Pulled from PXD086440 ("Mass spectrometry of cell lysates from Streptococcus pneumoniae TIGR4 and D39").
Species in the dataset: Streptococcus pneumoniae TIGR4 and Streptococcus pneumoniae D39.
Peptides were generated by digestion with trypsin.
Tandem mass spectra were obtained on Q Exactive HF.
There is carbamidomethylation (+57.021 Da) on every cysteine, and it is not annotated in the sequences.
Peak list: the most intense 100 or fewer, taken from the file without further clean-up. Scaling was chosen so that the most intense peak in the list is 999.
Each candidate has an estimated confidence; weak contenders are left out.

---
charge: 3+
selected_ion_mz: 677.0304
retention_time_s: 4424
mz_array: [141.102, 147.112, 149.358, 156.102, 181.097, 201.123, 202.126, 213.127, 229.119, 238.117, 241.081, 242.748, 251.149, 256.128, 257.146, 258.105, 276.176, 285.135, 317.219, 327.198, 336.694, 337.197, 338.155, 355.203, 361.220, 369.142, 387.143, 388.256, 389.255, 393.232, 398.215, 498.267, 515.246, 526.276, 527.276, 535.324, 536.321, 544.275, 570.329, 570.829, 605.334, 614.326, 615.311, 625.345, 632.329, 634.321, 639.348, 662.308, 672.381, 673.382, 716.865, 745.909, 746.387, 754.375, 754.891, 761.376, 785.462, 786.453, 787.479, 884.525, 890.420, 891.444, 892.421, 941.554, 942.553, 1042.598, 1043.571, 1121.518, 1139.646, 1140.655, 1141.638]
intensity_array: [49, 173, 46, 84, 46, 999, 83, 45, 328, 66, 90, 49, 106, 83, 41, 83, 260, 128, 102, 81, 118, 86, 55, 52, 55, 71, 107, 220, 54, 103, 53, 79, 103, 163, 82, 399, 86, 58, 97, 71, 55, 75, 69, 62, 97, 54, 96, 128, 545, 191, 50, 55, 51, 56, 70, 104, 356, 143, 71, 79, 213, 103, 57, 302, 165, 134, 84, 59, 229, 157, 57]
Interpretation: DIFKQEEPTGVIHFAGLK
Confidence: 0.99
Matched intensity: 70% | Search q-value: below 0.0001 | Protein match: UDP-glucose 4-epimerase (galE-1, A0A0H2ZN75) | Protein's organism: Streptococcus pneumoniae
Explained peaks: 147.112 -> y1, 201.123 -> a2, 202.126 -> a2 isotope, 229.119 -> b2, 238.117 -> int. PTG-H2O, 251.149 -> int. IH, 256.128 -> int. PTG, 258.105 -> int. QE, 285.135 -> int. HF, 317.219 -> y3, 336.694 -> y6 2+, 337.197 -> y6 2+ isotope, 388.256 -> y4, 389.255 -> int. IFK, 393.232 -> y7 2+, 398.215 -> int. IHF, 515.246 -> int. KQEE, 535.324 -> y5, 570.329 -> y11 2+, 570.829 -> y11 2+ isotope, 605.334 -> int. PTGVIH, 614.326 -> b5-H2O, 615.311 -> b5-NH3, 632.329 -> b5, 672.381 -> y6, 673.382 -> y6 isotope, 754.891 -> y14-NH3 2+, 761.376 -> b6, 785.462 -> y7, 884.525 -> y8, 890.420 -> b7, 941.554 -> y9, 942.553 -> y9 isotope, 1042.598 -> y10, 1139.646 -> y11, 1140.655 -> y11 isotope